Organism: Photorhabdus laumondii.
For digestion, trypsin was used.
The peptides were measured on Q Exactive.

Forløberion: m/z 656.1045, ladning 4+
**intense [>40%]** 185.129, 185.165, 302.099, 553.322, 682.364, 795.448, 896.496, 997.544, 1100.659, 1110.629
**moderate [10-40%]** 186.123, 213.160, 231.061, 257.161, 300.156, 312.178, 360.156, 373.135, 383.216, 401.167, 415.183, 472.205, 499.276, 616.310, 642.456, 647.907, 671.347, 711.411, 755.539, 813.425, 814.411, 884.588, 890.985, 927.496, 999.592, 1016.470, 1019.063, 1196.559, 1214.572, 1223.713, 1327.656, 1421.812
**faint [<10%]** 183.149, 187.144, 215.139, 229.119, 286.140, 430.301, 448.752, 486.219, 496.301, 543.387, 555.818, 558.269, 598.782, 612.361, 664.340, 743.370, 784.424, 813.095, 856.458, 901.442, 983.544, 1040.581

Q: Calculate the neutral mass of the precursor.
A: The calculation (m/z − 1.00728) × 4 returns 2620.389 Da.

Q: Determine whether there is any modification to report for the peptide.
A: Negative.

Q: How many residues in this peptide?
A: The peptide is 25 residues long.

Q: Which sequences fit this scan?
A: AIDDAVAGKPFDPTLLTTLEGLAHR, confident, 99%

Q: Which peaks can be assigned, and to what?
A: 185.13 = b_2, 186.12 = internal GK, 187.14 = internal TL-CO, 215.14 = internal TL, 229.12 = internal ID, 231.06 = internal DD, 257.16 = internal AGK, 286.14 = internal DAV, 300.16 = b_3, 302.10 = internal DDA, 312.18 = y_2, 360.16 = internal PFD, 383.22 = y_3, 401.17 = internal DDAV, 415.18 = b_4, 448.75 = y_8²⁺, 486.22 = b_5, 496.30 = y_4, 499.28 = y_9²⁺, 553.32 = y_5, 555.82 = y_10²⁺, 612.36 = y_11²⁺, 671.35 = internal PFDPTL, 682.36 = y_6, 711.41 = y_13²⁺, 795.45 = y_7, 813.10 = y_23³⁺, 813.43 = y_23³⁺+i, 890.99 = y_16²⁺, 896.50 = y_8, 983.54 = y_18²⁺, 997.54 = y_9, 1019.06 = y_19²⁺, 1110.63 = y_10, 1223.71 = y_11, 1421.81 = y_13
Likely interfering peptide: LVTDELVIALVK, 2+, precursor 656.91. Ions: 213.16 = b_2, 430.30 = y_4, 543.39 = y_5, 642.46 = y_6, 755.54 = y_7, 884.59 = y_8, 1100.66 = y_10